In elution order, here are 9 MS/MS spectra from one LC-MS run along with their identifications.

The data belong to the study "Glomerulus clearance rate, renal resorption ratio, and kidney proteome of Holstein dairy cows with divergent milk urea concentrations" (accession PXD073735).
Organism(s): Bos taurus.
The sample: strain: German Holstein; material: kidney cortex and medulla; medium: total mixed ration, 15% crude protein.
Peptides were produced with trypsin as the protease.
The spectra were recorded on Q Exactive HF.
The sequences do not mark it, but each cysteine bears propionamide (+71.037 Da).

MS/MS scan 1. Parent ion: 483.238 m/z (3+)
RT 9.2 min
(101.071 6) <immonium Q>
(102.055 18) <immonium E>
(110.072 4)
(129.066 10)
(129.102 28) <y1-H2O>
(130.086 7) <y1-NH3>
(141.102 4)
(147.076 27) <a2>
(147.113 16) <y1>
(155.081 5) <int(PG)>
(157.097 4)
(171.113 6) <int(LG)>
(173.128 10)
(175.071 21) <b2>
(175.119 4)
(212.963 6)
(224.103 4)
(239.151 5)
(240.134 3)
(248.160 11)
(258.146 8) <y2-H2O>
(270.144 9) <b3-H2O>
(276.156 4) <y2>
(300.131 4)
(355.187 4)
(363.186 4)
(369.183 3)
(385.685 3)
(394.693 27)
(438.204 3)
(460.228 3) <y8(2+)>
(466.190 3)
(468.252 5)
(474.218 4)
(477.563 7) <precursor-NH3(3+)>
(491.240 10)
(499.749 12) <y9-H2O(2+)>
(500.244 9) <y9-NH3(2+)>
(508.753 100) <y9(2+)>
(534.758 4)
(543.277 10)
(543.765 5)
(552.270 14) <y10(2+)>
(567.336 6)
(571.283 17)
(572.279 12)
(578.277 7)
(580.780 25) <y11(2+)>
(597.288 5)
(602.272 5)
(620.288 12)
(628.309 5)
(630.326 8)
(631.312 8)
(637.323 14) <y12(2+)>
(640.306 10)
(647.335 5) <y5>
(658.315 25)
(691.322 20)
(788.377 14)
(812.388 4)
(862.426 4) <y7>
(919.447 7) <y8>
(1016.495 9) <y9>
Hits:
  SSLGSPGSQENKEK - very strong

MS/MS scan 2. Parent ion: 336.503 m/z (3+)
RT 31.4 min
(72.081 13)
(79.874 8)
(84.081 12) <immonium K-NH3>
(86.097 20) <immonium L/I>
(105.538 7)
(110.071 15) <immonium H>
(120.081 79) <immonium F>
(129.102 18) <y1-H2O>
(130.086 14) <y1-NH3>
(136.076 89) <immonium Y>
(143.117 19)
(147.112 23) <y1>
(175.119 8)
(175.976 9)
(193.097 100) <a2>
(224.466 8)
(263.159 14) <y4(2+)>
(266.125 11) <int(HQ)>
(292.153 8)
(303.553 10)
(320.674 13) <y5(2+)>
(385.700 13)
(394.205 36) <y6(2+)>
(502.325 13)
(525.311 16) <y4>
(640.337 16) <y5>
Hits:
  GYFDHQLK - very strong

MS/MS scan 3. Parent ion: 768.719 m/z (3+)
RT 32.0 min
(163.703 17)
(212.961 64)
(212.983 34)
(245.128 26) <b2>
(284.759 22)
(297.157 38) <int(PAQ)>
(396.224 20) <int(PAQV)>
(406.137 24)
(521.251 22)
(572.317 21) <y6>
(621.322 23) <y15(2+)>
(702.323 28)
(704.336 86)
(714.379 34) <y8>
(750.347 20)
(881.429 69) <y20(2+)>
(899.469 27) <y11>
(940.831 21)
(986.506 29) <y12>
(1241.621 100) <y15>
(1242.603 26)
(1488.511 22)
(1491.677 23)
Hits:
  FPAQVPSAHQPSASGGAAAASAAPR - strong

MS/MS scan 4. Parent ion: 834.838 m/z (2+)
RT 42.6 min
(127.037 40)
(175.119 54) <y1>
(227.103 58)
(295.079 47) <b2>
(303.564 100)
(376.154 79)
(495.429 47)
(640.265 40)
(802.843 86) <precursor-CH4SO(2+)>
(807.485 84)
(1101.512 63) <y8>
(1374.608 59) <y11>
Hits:
  M(+15.99)M(+15.99)GSEFDFEEMKR - strong

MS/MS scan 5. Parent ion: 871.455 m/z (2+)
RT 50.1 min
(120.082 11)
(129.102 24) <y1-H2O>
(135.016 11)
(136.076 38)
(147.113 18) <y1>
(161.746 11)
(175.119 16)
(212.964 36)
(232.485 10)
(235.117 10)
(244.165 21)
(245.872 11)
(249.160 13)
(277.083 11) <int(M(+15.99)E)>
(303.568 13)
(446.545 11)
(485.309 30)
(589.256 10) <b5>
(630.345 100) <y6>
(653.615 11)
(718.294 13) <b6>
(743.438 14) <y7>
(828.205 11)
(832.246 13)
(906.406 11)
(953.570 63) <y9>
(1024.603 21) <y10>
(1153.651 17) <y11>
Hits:
  LAQM(+15.99)EEAPLLPGESIK - strong

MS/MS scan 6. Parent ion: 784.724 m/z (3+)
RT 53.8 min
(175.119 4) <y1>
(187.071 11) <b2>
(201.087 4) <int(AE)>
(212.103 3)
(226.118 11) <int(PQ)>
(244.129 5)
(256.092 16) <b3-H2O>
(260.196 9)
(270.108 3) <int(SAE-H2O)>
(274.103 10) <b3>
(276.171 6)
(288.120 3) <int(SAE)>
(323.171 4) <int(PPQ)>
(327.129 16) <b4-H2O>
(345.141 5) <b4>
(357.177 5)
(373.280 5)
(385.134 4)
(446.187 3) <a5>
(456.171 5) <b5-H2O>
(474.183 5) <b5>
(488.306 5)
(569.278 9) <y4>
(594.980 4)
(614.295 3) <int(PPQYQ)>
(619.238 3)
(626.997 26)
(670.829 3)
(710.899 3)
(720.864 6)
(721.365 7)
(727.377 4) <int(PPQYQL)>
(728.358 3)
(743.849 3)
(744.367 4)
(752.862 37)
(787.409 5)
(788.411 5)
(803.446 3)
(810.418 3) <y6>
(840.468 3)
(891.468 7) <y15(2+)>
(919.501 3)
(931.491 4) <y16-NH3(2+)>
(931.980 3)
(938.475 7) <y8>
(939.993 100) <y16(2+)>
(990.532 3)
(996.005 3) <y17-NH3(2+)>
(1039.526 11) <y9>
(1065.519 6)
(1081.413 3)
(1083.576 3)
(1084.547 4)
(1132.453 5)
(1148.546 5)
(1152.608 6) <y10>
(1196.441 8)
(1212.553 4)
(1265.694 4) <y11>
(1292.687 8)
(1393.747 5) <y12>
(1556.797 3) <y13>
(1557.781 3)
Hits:
  DASAEPPQYQLLTGAQIHQER - very strong

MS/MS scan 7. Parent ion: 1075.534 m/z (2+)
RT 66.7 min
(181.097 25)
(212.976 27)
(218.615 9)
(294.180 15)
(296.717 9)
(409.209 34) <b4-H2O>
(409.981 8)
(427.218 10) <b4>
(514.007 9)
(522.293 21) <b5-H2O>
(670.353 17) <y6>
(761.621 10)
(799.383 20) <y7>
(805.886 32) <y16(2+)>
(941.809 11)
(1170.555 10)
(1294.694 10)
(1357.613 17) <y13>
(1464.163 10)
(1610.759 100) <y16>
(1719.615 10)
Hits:
  DLPTIPGVTSPTGDEPPTEAR - strong

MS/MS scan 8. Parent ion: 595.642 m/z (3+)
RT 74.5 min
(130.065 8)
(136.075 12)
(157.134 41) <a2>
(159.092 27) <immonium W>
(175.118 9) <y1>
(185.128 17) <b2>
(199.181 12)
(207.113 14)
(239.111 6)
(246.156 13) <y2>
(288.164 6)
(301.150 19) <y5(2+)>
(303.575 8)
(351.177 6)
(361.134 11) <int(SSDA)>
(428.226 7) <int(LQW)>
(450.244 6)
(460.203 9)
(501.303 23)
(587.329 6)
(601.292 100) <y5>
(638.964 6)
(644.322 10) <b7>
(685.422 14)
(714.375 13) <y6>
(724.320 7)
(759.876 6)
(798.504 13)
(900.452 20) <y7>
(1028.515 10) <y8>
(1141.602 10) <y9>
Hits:
  AISSDAVLQWLPEEAR - very strong

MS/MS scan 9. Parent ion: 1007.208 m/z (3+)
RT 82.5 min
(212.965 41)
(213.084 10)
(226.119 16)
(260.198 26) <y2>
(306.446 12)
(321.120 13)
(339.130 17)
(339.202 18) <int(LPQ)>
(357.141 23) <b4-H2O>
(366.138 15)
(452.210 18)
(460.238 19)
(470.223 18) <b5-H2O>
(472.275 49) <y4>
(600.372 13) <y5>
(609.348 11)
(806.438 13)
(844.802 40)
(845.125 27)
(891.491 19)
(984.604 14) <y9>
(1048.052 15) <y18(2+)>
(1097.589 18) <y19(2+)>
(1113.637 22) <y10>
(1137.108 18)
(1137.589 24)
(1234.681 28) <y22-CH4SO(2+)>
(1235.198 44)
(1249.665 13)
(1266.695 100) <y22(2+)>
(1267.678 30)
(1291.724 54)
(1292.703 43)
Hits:
  EASSLPQLVEM(+15.99)IVDHQIETGLLKPDLK - strong